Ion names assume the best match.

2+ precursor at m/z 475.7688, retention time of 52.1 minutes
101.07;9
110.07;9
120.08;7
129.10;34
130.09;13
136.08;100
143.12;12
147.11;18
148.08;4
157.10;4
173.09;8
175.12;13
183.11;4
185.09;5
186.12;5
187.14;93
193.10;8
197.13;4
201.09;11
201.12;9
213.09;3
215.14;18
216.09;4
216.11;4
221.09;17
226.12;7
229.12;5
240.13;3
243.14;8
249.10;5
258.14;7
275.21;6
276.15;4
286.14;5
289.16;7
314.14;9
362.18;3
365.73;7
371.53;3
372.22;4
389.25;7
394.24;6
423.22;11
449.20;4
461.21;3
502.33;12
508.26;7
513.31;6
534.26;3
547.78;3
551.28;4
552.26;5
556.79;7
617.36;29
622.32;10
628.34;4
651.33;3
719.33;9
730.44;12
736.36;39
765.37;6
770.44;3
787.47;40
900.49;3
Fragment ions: {"147.11": "y1 +K", "275.21": "y2 +K", "389.25": "y3 +N", "502.33": "y4 +L", "617.36": "y5 +D", "730.44": "y6 +I", "365.73": "y6^2", "787.47": "y7 +G", "394.24": "y7^2", "221.09": "b2 +YG", "449.20": "b4 +ID", "129.10": "y1-H2O", "130.09": "y1-NH3", "372.22": "y3-NH3", "770.44": "y7-NH3", "193.10": "a2", "286.14": "int. GID", "136.08": "Imm-Y"}
Peptide call: YGIDLNKK (confidence 99%)
Precursor mass error: -0.2 ppm | Share of listed intensity explained: 44% | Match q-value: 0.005 | Residues whose order the peaks leave open: none

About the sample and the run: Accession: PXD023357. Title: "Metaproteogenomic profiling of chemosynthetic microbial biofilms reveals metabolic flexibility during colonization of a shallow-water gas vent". Cleaved with trypsin.